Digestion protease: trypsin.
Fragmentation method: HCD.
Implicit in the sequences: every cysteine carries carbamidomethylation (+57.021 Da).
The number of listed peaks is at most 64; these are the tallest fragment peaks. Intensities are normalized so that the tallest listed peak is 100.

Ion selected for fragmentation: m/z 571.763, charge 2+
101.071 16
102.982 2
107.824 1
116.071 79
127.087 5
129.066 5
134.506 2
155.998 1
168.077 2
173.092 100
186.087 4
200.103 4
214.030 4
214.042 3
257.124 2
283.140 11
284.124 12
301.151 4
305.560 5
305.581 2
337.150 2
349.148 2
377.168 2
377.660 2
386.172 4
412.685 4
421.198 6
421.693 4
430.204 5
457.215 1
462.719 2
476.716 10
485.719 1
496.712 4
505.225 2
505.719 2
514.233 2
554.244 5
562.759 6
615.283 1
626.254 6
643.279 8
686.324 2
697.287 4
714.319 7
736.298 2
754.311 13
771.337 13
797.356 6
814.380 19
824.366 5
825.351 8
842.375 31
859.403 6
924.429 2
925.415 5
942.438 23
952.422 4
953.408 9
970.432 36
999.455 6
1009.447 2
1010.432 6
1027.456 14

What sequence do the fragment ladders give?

Since the precursor at m/z 571.763 has charge 2+, its neutral mass is 1141.511 Da.

y series, reading in from the C-terminus, initial value water plus a proton (19.018):
y1 116.071: +97.053 = P
y2 173.092: +57.021 = G
y3 301.151: +128.059 = Q
Mass difference, last y ion to MH+: 841.37 = an unassigned stretch

For the b series, read from the N-terminus and start from a proton (1.007):
b2 186.087: +185.080 = maybe A + N, or G + Q; order not shown
b4 457.215: +271.128 = maybe D + R; order not shown
b5 514.233: +57.018 = G
b6 643.279: +129.046 = E
b7 714.319: +71.040 = A
b8 771.337: +57.018 = G
b9 842.375: +71.038 = A
b10 970.432: +128.057 = Q
b11 1027.456: +57.024 = G
Gap between the last b ion and the whole peptide (MH+, less water): 97.05 = P

Partial sequence: [185.080][271.128]GEAGAQGP.

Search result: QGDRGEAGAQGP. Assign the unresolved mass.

185.080 Da is QG, whose residues add up to 185.080.
271.128 Da is DR, whose residues add up to 271.128.
Its calculated mass is 1141.511 Da, and the precursor gives 1141.511.

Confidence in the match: firm
Assigned peaks: 173.092 = y2, 116.071 = y1, 970.432 = b10, 842.375 = b9, 942.438 = a10, 814.380 = a9, 101.071 = a1, 1027.456 = b11, 771.337 = b8, 754.311 = b8-17, 284.124 = y3-17, 283.140 = y3-18, 476.716 = b10-18^2, 953.408 = b10-17, 825.351 = b9-17, 643.279 = b6, 714.319 = b7, 562.759 = prec-18^2, 1010.432 = b11-17, 999.455 = a11, 626.254 = b6-17, 824.366 = b9-18, 129.066 = internal-AG, 200.103 = internal-AQ, 697.287 = b7-17, 421.693 = b9^2, 186.087 = b2, 412.685 = b9-18^2, 386.172 = b8^2, 952.422 = b10-18, 301.151 = y3, 377.168 = b8-18^2, 505.719 = b11-17^2, 349.148 = b7-17^2, 505.225 = b11-18^2, 257.124 = internal-GAQ, 168.077 = b2-18, 686.324 = a7, 1009.447 = b11-18, 514.233 = b5, 377.660 = b8-17^2, 485.719 = b10^2, 615.283 = a6, 457.215 = b4